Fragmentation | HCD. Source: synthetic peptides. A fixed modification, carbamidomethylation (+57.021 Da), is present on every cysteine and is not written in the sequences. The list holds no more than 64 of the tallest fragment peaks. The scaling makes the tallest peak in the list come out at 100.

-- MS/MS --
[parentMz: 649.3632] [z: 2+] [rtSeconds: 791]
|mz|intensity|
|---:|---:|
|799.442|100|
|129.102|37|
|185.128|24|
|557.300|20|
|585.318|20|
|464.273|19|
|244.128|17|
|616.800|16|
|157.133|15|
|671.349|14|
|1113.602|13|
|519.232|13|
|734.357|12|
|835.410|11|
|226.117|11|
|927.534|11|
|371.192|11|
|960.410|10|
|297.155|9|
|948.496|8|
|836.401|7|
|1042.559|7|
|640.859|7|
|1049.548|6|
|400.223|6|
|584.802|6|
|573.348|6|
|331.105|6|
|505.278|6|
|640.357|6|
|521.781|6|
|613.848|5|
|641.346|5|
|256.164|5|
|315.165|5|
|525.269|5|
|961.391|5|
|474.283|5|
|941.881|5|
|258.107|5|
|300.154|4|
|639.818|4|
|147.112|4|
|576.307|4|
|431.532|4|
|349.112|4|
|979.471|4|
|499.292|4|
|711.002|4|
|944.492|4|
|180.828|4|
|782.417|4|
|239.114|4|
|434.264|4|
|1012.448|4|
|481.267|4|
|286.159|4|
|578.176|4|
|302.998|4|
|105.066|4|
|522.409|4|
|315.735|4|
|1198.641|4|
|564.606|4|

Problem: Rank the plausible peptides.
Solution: ALADKPEVGRNK
Conf.: 99%
Could also be: none

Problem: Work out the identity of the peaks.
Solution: {"y1-H2O": 129.102, "y1": 147.112, "a2": 157.133, "b2": 185.128, "y2-NH3": 244.128, "b3": 256.164, "internal-LAD": 300.154, "internal-ADK": 315.165, "b4": 371.192, "y7 2+": 400.223, "y8 2+": 464.273, "y4": 474.283, "b5": 499.292, "y9 2+": 521.781, "y10 2+": 557.300, "y5": 573.348, "b11 2+": 576.307, "y11 2+": 613.848, "prec-H2O 2+": 640.357, "prec-NH3 2+": 640.859, "y7-NH3": 782.417, "y7": 799.442, "y8": 927.534, "y9": 1042.559, "y10": 1113.602}

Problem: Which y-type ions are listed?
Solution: y1, y4, y5, y7, y8, y9, y10 and y11.

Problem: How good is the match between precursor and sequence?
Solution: The computed m/z is 649.3648; the error is therefore -2.4 ppm.

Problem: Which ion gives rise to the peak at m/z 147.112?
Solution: The ion at m/z 147.112 is y1, corresponding to the last residue (K), charge 1+.

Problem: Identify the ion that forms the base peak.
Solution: The identity of the m/z 799.442 peak is y7: the last 7 residues (PEVGRNK), charge 1+.